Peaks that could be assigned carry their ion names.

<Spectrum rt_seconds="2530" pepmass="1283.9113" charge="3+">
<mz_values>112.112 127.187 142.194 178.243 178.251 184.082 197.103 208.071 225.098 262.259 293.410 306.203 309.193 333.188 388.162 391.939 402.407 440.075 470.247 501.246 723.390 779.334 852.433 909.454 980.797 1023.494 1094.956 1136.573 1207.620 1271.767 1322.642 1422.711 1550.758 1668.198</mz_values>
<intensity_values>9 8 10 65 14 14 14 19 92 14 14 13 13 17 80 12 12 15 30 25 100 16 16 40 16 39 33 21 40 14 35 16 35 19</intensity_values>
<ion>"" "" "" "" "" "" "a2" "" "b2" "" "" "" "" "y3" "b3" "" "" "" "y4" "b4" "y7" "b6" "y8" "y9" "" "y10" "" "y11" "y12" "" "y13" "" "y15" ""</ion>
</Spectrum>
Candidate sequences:
  SHYIYDNYHLNC[+57.0215]FADDTGLEVDALNGEPGVHSAR, 0.90
Modifications: carbamidomethylation on C12
Molecular formula: C167H241N47O57S
Calculated monoisotopic mass: 3848.7125 Da
Precursor error: -0.1 ppm
Matched intensity: 65%
Backbone bonds with an ion: 14 of 33
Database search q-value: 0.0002
Precursor neutral mass: 3848.712 Da
Order not shown by the fragments: S1-H2, Y5-D6, N7-L19, E20-V21, P28-V30, S32-R34

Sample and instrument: Biological source: Prevotella intermedia ATCC 25611 = DSM 20706. Protein cleavage by trypsin. Acquisition details: instrument Orbitrap Fusion Lumos, fragmentation HCD.